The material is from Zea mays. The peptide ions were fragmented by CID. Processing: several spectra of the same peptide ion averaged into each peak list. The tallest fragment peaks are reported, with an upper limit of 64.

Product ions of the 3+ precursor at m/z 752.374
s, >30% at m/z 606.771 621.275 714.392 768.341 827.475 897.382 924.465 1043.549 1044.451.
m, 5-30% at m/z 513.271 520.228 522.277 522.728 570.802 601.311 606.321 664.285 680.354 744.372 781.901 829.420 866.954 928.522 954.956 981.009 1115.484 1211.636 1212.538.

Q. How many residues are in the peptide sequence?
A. 19 amino acid residues.

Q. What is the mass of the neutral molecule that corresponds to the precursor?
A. 2254.100 Da = 3 × (m/z − 1.00728).

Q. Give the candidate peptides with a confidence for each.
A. TLKEELLTDPAFEFTEESR
Confidence in the match: 0.99

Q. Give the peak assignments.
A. y4 = 520.228; y5 = 621.275; y6 = 768.341; y7 = 897.382; y8 = 1044.451; y8^2 = 522.728; y9 = 1115.484; y10 = 1212.538; y10^2 = 606.771; y11^2 = 664.285; b5 = 601.311; b6 = 714.392; b7 = 827.475; b8 = 928.522; b9 = 1043.549; b9^2 = 522.277; b10^2 = 570.802; b11 = 1211.636; b11^2 = 606.321; b13^2 = 744.372; b9-H2O^2 = 513.271

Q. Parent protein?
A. Farnesyl pyrophosphate synthase (FPS, P49353), residues 22 to 40.

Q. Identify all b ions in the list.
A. b5, b6, b7, b8, b9, b10, b11 and b13.

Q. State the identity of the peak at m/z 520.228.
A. Ion y4 is the peak at m/z 520.228: the last 4 residues (EESR), charge 1+.